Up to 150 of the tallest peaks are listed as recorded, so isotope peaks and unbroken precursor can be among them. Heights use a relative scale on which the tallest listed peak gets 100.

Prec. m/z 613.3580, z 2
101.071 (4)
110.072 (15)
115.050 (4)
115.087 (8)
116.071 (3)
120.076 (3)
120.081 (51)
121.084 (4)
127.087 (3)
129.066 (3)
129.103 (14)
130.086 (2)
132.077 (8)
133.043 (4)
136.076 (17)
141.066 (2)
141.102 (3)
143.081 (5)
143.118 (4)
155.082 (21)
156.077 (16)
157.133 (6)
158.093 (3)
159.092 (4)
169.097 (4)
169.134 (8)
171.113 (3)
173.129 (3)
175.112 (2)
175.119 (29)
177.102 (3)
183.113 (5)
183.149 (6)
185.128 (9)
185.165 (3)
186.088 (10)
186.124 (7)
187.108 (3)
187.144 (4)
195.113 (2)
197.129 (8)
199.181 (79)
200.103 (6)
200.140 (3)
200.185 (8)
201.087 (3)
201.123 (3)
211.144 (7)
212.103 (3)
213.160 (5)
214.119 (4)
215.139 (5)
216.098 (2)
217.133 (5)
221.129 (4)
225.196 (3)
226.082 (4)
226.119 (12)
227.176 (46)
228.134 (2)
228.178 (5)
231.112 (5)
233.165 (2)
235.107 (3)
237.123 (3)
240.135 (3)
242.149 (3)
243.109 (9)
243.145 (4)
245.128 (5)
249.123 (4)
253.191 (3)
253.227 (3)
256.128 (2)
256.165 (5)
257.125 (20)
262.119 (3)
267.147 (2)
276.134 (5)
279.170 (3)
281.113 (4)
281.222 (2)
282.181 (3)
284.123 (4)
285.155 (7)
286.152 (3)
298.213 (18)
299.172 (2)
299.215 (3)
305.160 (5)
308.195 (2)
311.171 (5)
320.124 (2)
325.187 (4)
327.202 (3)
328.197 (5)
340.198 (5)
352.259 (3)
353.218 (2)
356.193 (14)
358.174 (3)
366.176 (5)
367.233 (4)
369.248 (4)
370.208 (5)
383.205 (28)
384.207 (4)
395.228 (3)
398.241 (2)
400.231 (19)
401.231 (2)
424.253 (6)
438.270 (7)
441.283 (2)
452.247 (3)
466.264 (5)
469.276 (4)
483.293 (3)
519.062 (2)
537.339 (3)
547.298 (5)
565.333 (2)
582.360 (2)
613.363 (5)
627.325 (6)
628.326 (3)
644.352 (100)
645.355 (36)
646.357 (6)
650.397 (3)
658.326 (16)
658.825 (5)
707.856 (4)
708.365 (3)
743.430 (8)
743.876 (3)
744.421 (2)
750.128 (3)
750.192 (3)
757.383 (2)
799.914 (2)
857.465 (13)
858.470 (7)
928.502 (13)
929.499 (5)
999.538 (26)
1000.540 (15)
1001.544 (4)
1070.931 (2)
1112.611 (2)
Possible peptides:
1. LLAANVPFPQR | very strong
Mods: none
Calculated monoisotopic mass: 1224.6979 Da
Intensity explained: 62%
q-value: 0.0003
Neutral mass: 1224.701 Da
Order taken from the database: P9-Q10
Peak identities:
101.071 → imm. Q
115.087 → internal AA-28
120.081 → imm. F
121.084 → imm. F isotope
143.081 → internal AA
157.133 → internal LA-28
158.093 → y1-17
169.134 → internal VP-28
175.119 → y1
185.128 → internal LA
186.088 → internal AN
186.124 → internal NV-28
197.129 → internal VP
199.181 → a2
200.185 → a2 isotope
214.119 → internal NV
217.133 → internal PF-28
226.119 → internal PQ
227.176 → b2
228.178 → b2 isotope
245.128 → internal PF
256.165 → internal LAA
257.125 → internal AAN
285.155 → internal ANV
286.152 → y2-17
298.213 → b3
299.215 → b3 isotope
311.171 → internal NVP
356.193 → internal AANV
369.248 → b4
370.208 → internal LAAN
383.205 → y3-17
384.207 → y3-17 isotope
400.231 → y3
401.231 → y3 isotope
466.264 → b5-17
483.293 → b5
547.298 → y4
565.333 → b6-17
582.360 → b6
627.325 → y5-17
628.326 → y5-17 isotope
644.352 → y5
645.355 → y5 isotope
646.357 → y5 2nd isotope
857.465 → y7
858.470 → y7 isotope
928.502 → y8
929.499 → y8 isotope
999.538 → y9
1000.540 → y9 isotope
1001.544 → y9 2nd isotope

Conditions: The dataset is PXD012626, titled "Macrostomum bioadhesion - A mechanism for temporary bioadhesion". Sample source (organism): Macrostomum lignano. enzyme=trypsin. Instrument and fragmentation method: Q Exactive, HCD.